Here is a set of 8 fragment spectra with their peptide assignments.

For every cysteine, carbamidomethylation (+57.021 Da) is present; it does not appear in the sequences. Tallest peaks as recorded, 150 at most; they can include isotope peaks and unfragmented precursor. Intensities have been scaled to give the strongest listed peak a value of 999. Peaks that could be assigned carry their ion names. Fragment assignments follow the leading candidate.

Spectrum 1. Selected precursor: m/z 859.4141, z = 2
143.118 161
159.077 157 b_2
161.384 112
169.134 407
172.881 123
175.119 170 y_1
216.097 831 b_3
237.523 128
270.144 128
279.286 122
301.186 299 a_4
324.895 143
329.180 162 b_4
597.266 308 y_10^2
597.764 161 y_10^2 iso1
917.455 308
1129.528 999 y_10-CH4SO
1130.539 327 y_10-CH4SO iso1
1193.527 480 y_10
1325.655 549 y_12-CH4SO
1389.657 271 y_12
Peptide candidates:
1. SAGLPVPDQGPEFM(ox)TR: 90%
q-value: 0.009
Order not fixed by the main ion series: S1-A2, P5-V6, P7-T15

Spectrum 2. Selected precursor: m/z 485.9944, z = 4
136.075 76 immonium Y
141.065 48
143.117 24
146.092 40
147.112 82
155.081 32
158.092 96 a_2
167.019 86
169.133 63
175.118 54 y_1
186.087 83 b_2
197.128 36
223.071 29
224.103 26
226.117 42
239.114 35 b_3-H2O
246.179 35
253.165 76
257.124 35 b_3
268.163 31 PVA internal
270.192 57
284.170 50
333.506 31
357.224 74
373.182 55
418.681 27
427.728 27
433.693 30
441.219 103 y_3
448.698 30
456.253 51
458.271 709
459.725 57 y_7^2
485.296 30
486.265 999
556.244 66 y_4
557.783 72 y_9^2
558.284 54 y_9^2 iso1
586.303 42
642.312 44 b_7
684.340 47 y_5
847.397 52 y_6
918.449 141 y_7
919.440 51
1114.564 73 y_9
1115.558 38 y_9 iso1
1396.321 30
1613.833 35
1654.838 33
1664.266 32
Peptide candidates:
1. NAAADKAGQPVAYKDHER: 99%
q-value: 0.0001
Order not fixed by the main ion series: N1-A2, A4-A7, G8-Q9, P10-V11, H16-E17

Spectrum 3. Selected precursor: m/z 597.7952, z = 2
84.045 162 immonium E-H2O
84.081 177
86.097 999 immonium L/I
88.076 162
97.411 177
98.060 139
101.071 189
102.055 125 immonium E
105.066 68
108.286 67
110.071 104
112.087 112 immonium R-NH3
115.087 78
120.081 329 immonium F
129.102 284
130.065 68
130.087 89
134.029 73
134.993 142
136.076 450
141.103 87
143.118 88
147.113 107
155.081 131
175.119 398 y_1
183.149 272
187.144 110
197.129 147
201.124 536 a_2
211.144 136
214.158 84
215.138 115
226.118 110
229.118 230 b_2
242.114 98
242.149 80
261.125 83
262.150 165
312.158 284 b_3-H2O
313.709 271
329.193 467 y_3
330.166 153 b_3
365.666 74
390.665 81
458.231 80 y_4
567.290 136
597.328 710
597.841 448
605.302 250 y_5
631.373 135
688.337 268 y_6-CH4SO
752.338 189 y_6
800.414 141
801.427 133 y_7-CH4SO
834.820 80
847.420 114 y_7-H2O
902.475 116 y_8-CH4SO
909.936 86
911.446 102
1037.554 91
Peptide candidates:
1. DLTLM(ox)FEPGR: 99%
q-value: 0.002
Order not fixed by the main ion series: D1-L2, P8-G9

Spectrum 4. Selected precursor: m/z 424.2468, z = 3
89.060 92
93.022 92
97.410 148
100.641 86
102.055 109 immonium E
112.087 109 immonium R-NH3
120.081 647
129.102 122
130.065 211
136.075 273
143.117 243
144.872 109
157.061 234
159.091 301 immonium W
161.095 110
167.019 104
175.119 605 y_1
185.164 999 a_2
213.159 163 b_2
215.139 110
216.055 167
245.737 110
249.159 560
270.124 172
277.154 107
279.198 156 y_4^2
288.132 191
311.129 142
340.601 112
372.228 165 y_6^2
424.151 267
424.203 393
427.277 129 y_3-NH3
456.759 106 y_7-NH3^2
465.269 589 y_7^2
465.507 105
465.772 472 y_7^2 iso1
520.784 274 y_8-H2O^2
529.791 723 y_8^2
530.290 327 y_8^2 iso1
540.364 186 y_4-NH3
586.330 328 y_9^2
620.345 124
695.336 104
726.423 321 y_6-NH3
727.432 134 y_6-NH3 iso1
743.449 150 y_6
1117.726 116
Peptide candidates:
1. VIEWGELIRR: 99%
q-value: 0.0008
Order not fixed by the main ion series: G5-E6, L7-R9

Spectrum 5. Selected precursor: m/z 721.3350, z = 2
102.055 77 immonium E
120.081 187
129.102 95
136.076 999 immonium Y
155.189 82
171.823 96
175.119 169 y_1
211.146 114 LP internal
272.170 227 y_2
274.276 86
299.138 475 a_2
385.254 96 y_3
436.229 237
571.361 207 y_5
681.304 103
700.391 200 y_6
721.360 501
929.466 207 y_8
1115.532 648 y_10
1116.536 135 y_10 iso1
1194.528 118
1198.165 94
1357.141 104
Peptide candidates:
1. YYGENDESVLPR: 99%
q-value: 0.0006
Order not fixed by the main ion series: G3-E4, N5-D6, S8-V9

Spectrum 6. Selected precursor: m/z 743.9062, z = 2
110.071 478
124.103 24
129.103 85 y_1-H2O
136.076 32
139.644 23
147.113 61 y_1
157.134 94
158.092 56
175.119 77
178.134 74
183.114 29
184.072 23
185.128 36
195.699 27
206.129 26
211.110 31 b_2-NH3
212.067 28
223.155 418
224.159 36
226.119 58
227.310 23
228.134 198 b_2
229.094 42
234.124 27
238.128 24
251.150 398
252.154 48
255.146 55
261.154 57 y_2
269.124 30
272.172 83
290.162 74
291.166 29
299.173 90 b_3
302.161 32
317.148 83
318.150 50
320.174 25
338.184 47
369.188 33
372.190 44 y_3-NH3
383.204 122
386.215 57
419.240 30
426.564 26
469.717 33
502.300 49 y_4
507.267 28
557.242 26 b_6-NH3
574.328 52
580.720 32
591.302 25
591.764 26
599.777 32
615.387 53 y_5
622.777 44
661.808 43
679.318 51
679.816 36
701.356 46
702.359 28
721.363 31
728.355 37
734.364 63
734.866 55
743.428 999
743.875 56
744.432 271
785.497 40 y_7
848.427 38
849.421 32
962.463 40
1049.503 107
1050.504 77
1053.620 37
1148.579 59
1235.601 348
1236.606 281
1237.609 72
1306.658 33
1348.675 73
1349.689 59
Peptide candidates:
1. LNAAGM(ox)QAVLLQNK: 90%
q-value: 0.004
Order not fixed by the main ion series: L1-N2, A4-Q7, A8-V9, L11-Q12

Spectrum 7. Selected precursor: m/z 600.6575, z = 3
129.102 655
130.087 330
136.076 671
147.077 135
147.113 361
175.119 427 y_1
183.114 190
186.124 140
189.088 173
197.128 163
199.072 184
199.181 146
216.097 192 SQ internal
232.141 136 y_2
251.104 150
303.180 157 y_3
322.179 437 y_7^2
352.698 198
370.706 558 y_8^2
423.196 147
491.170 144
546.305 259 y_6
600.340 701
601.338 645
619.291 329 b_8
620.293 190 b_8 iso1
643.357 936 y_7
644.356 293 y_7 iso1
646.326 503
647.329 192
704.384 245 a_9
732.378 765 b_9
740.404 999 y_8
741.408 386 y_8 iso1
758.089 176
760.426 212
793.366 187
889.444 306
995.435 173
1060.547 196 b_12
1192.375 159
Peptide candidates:
1. GGGPAHAAILSQPPGSVAGR: 90%
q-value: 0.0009
Order not fixed by the main ion series: G1-A8, L10-Q12, G15-V17

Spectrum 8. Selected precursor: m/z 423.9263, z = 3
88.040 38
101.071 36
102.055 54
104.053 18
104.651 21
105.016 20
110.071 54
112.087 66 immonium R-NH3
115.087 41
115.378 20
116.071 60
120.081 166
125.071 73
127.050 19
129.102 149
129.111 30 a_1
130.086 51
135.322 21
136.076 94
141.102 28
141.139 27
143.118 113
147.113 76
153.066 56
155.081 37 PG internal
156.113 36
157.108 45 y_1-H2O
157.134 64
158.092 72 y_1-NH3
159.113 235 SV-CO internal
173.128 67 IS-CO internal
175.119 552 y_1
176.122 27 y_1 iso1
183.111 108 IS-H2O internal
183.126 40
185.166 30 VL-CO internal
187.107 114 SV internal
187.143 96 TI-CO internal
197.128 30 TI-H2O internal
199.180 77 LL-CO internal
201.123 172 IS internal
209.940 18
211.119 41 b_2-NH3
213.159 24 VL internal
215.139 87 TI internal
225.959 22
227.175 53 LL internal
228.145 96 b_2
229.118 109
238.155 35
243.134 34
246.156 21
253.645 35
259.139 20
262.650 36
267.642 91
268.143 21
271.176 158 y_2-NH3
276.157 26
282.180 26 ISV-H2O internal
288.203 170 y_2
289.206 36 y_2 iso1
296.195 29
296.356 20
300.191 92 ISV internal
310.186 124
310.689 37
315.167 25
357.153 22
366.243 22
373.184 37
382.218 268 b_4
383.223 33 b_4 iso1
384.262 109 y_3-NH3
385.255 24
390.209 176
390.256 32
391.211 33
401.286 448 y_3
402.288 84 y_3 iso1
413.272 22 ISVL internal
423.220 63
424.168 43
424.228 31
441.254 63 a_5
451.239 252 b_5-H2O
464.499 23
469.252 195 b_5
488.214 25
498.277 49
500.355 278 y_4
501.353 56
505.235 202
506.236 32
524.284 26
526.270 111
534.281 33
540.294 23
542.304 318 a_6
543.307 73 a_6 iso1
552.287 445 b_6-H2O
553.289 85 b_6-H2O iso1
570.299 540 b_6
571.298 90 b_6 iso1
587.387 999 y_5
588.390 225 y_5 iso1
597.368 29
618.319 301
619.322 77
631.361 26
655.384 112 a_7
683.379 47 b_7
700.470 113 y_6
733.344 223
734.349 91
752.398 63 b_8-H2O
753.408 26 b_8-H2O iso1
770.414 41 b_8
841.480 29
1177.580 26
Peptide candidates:
1. RAPGSTISVLLR: 99%
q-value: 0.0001
Order not fixed by the main ion series: R1-A2, P3-G4

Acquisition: Enzymatic digestion was performed using trypsin. The measurements used Q Exactive as the mass spectrometer and HCD for fragmentation.